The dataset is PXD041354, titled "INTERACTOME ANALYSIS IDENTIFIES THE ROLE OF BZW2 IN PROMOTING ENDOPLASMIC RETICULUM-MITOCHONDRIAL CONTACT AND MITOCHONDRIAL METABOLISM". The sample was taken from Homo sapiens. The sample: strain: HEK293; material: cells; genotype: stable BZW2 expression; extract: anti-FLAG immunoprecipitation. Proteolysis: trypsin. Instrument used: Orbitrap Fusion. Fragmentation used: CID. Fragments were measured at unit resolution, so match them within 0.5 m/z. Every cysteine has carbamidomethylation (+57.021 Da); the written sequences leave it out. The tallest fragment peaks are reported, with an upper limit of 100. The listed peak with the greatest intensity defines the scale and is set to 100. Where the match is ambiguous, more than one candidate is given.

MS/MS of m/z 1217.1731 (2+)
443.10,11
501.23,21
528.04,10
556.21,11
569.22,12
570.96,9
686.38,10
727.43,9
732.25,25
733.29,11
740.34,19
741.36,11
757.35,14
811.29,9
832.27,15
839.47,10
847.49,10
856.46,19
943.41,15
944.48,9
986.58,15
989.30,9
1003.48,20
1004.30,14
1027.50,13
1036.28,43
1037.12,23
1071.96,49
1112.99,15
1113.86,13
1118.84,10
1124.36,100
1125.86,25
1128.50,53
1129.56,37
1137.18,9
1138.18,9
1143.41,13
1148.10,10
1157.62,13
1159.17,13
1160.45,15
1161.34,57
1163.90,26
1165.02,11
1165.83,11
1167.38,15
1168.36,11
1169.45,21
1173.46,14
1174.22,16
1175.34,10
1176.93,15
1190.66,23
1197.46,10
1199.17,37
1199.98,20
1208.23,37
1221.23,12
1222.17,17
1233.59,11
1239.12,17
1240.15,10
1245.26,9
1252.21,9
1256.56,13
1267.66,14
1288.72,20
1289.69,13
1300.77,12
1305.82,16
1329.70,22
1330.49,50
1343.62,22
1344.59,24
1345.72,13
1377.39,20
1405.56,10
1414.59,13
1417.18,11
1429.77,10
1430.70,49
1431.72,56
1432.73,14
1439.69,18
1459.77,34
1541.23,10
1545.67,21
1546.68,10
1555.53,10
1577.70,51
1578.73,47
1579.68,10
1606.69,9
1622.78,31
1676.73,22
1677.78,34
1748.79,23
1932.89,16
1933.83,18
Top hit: QYAPLLAVFSSQGQSELILLQK
Match confidence: confident, 99%
Alternatives: n/a
Monoisotopic mass: 2432.3315 Da | Explained intensity: 33% | Bond coverage: 11 of 21 | Protein match: eIF5-mimic protein 1 (BZW2, Q9Y6E2) | Position in protein: 324-345 | Organism: Homo sapiens | Observed mass: 2432.332 Da
Assigned peaks: b4-NH3 (443.10) | y4 (501.23) | b5-NH3 (556.21) | b6 (686.38) | y6 (727.43) | b7-NH3 (740.34) | b7-NH3+i (741.36) | b7 (757.35) | y7-NH3 or b8-NH3 (839.47) | y7 or b8 (856.46) | y8 (943.41) | y8+i (944.48) | b9 (1003.48) | b9+i (1004.30) | y19^2 (1036.28) | y20^2 (1071.96) | y10 (1128.50) | y10+i (1129.56) | b11-NH3 (1160.45) | precursor-H2O^2 (1208.23) | y11 (1256.56) | y12 (1343.62) | b13-H2O (1344.59) | b13-H2O+i (1345.72) | y13 (1430.70) | y14 or b15 (1577.70) | y15 (1676.73) | b18 (1932.89) | b18+i (1933.83)